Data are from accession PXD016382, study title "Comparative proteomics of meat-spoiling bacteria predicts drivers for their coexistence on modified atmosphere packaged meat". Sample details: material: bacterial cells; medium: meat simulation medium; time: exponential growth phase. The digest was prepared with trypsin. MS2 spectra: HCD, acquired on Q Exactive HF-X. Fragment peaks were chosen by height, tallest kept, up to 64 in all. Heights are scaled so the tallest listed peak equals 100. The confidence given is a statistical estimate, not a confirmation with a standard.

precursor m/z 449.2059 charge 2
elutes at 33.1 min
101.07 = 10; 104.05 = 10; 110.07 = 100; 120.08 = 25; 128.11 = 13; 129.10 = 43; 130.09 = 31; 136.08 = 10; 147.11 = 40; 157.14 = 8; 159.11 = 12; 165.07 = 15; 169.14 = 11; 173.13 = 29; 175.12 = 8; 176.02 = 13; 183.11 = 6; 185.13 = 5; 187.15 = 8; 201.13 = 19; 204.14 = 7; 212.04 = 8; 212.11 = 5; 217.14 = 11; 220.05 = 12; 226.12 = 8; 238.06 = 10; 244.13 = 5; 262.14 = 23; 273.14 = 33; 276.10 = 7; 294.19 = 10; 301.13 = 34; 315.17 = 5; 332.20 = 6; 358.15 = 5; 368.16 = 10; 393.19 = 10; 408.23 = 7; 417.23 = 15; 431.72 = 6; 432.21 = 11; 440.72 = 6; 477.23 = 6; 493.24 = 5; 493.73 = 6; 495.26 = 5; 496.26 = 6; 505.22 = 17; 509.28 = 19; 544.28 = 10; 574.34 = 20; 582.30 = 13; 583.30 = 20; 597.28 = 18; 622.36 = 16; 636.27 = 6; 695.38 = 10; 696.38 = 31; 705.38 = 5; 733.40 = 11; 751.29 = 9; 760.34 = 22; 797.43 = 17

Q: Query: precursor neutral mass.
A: From (m/z − 1.00728) × 2 we get 896.397 Da.

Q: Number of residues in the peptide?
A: Its length is 7 residues.

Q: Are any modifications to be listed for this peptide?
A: None to report.

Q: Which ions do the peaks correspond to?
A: imm(M) (104.05) | imm(H) (110.07) | imm(F) (120.08) | y1-H2O (129.10) | y1-NH3 (130.09) | imm(Y) (136.08) | y1 (147.11) | y2-H2O (244.13) | y2 (262.14) | a2 (273.14) | b2 (301.13) | b3 (358.15) | internal-YGF (368.16) | y3 (393.19) | a4 (477.23) | b4 (505.22) | y5 (597.28) | b5 (636.27) | b6 (751.29) | y6 (760.34)

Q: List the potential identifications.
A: HYGFMDK
How sure: very strong, 99%